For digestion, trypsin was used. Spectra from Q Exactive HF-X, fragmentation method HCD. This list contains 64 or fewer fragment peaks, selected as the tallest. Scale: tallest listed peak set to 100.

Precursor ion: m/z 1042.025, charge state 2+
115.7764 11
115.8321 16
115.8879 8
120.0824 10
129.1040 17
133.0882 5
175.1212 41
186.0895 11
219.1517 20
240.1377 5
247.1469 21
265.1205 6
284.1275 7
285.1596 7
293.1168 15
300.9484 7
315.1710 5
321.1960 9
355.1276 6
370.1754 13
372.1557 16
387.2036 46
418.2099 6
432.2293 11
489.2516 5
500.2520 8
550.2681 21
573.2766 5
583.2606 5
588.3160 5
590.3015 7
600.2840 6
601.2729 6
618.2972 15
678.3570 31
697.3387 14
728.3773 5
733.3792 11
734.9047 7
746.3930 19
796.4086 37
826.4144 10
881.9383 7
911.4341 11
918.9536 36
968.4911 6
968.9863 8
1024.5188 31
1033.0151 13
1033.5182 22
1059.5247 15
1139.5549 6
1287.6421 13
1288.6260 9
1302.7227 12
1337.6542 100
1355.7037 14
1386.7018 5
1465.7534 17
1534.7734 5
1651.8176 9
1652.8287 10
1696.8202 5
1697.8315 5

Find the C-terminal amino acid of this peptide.
That is arginine (R).

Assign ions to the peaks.
y1 +R = 175.1212 | y3 +PD = 387.2036 | y4 +Y = 550.2681 | y5 +F = 697.3387 | y6 +V = 796.4086 | y7 +D = 911.4341 | y8 +L = 1024.5188 | y9 +D = 1139.5549 | y11 +PT = 1337.6542 | y12 +K = 1465.7534 | y12++ = 733.3792 | y14 +GE = 1651.8176 | y14++ = 826.4144 | y16++ +GQ = 918.9536 | y17++ +V = 968.4911 | b2 +FV = 247.1469 | b4 +GQ = 432.2293 | b5 +G = 489.2516 | b6 +E = 618.2972 | b7 +K = 746.3930 | b10 +PTD = 1059.5247 | b12 +LD = 1287.6421 | b13 +V = 1386.7018 | y3-NH3 = 370.1754 | b6-H2O = 600.2840 | b6-NH3 = 601.2729 | b7-H2O = 728.3773 | a2 = 219.1517 | a6 = 590.3015 | precursor-H2O++ = 1033.0151 | precursor-NH3++ = 1033.5182 | internal GQ = 186.0895 | internal VGQ = 285.1596 | internal GEK = 315.1710 | internal GQGE = 372.1557 | Imm-F = 120.0824 | y17++ M+1 = 968.9863 | y14 M+1 = 1652.8287

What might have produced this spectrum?
FVGQGEKPTDLDVFYPDR
ID confidence: 99%
Other contenders: -

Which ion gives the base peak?
Ion y11 is the peak at m/z 1337.6542: the last 11 residues (PTDLDVFYPDR), charge 1+.

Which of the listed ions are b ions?
b2, b4, b5, b6, b7, b10, b12 and b13.

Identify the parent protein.
Signal recognition particle protein (ffh, A0AB35FXU4, Leuconostoc gelidum), residues 273 to 290; number of other genes with the same peptide: 1.